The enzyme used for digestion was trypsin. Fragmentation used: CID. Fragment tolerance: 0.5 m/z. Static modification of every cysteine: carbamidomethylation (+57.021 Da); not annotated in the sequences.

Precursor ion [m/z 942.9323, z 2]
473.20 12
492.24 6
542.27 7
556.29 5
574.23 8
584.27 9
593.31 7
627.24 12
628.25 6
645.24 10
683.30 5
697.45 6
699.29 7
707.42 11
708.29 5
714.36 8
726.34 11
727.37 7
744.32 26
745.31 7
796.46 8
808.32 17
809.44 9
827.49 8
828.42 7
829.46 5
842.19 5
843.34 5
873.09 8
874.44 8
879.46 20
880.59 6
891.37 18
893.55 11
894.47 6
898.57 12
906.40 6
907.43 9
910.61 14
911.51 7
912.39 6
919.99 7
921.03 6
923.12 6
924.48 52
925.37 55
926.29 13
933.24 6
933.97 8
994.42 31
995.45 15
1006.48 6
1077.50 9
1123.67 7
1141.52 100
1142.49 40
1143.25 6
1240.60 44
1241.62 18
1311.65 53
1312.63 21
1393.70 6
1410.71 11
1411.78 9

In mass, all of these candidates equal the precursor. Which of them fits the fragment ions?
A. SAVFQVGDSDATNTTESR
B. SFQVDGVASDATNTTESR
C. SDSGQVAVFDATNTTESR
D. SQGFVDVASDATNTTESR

Selected: C, SDSGQVAVFDATNTTESR.

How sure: 99%
Annotation: y4 = 492.24, b6-H2O = 556.29, b6 = 574.23, y5 = 593.31, b7-H2O = 627.24, b7 = 645.24, y6 = 707.42, y6 iso1 = 708.29, b8-H2O = 726.34, b8 = 744.32, b8 iso1 = 745.31, y7 = 808.32, y7 iso1 = 809.44, b9-NH3 = 874.44, y8 = 879.46, y8 iso1 = 880.59, b9 = 891.37, p-H2O++ = 933.97, y9 = 994.42, y9 iso1 = 995.45, b10 = 1006.48, b11 = 1077.50, y10 = 1141.52, y10 iso1 = 1142.49, y11 = 1240.60, y11 iso1 = 1241.62, y12 = 1311.65, y12 iso1 = 1312.63, y13 = 1410.71, y13 iso1 = 1411.78